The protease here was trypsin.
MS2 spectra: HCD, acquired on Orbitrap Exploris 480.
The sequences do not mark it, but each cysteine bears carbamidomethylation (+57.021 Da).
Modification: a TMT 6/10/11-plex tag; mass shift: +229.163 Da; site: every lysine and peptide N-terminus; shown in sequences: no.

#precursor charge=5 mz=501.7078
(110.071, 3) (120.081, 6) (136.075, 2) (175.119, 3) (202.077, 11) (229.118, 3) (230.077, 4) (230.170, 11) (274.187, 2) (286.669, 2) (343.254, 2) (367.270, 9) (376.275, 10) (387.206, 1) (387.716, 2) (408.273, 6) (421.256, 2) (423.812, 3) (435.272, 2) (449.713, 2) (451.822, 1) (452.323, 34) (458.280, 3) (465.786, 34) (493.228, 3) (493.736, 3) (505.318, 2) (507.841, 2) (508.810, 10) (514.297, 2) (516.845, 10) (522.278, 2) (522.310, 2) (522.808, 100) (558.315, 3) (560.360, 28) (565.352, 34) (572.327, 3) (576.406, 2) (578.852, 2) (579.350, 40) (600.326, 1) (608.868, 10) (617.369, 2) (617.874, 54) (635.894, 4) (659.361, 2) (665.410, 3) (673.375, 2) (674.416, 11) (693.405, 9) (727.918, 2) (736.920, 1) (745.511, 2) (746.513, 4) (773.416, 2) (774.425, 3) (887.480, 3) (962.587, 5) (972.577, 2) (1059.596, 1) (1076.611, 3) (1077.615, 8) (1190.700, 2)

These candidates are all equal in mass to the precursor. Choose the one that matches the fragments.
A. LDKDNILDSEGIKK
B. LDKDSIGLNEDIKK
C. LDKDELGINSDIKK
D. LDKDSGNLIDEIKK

Selected: A, LDKDNILDSEGIKK. Tally of matched b and y ions: 17 for A, 7 for B, 8 for C and 7 for D.

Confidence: near certain, 99%
Fragment annotation: [(229.118, "LD internal"), (230.077, "DN internal"), (230.170, "intact tag"), (343.254, "b1"), (367.270, "y2 2+"), (376.275, "y1"), (408.273, "b3 2+"), (423.812, "y3 2+"), (452.323, "y4 2+"), (458.280, "b2"), (465.786, "b4 2+"), (507.841, "y5-H2O 2+"), (514.297, "b5-NH3 2+"), (516.845, "y5 2+"), (522.808, "b5 2+"), (560.360, "y6 2+"), (579.350, "b6 2+"), (608.868, "y7-H2O 2+"), (617.874, "y7 2+"), (635.894, "b7 2+"), (665.410, "y8-H2O 2+"), (674.416, "y8 2+"), (693.405, "b8 2+"), (727.918, "b9-H2O 2+"), (736.920, "b9 2+")]